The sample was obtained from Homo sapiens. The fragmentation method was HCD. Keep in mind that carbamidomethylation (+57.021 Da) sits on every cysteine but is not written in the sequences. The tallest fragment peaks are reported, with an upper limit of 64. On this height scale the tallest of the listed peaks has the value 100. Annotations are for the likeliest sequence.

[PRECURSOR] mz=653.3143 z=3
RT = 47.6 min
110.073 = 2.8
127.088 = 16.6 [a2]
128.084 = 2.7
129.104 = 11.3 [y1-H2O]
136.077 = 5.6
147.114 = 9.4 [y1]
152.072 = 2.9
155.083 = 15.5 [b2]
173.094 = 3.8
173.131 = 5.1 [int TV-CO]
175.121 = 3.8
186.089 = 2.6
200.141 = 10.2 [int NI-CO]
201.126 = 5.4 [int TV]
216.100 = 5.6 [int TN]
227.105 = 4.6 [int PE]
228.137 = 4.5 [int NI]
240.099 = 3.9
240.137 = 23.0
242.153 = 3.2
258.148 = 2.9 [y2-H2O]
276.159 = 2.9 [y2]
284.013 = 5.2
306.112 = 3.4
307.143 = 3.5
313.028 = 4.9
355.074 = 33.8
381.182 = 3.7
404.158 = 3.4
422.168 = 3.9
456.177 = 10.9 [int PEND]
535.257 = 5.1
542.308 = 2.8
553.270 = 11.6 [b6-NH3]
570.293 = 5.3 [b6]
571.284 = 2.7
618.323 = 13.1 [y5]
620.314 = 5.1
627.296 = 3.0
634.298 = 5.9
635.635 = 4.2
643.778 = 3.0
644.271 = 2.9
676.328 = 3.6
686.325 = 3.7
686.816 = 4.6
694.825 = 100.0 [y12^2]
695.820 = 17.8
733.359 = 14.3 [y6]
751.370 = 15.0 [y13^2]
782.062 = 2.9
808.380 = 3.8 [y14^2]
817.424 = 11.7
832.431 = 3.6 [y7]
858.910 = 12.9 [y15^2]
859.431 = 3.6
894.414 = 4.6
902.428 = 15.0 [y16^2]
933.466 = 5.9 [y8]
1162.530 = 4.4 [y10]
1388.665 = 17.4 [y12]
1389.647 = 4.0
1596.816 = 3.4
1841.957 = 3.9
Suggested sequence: GPSTNIPENDTVDGREEK 0.99
Modifications: none | Formula: C79H128N24O34 | Neutral mass: 1956.921 Da | Order taken from the database: G1-P2, P7-E8, N9-D10, G14-E16